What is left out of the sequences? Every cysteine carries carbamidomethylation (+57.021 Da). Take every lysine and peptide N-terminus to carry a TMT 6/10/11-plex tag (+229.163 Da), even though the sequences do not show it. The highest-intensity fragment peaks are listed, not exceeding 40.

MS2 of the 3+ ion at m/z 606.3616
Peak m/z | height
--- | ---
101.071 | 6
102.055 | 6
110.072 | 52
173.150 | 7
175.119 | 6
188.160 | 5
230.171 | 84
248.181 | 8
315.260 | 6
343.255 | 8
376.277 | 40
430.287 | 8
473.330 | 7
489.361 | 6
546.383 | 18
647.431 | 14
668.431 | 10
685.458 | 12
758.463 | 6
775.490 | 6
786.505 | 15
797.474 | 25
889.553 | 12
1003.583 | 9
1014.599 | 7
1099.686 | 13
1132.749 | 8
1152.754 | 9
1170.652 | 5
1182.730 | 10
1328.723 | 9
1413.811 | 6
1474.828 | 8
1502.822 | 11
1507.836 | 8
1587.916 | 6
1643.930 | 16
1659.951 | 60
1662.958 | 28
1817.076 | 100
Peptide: ISVREPMQTGIK
How sure: secure
Alternatives: none found
Elemental formula: C74[13C]8H143N19[15N]2O22S
Calculated mass: 1816.0646 Da
Explained intensity: 57%
Taxon: Homo sapiens
Neutral mass: 1816.063 Da
Annotation: imm. Q = 101.071; imm. E = 102.055; whole tag = 230.171; a1+ = 315.260; b1+ = 343.255; y1+ = 376.277; b2+ = 430.287; y2+ = 489.361; y3+ = 546.383; y4+ = 647.431; b4-NH3+ = 668.431; b4+ = 685.458; y5-NH3+ = 758.463; y5+ = 775.490; b5-NH3+ = 797.474; y7+ = 1003.583; b8+ = 1170.652; b10+ = 1328.723; y11+ = 1474.828; p+ = 1817.076

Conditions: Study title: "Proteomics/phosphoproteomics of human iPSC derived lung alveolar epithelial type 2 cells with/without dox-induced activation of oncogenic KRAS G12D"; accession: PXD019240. Organism(s): Homo sapiens. Conditions of this sample: strain: iPSC line with NKX2-1 GFP and SFTPC tdTomato reporters; material: iPSC-derived alveolar epithelial type 2 cells; genotype: doxycycline-inducible KRAS G12D in AAVS1; extract: whole proteome; tmt mix: doxycycline vs vehicle. Proteins were proteolysed with trypsin. Spectra were acquired on Q Exactive HF-X. Multiply charged fragments may be listed at their singly charged m/z, since the data were charge-deconvoluted.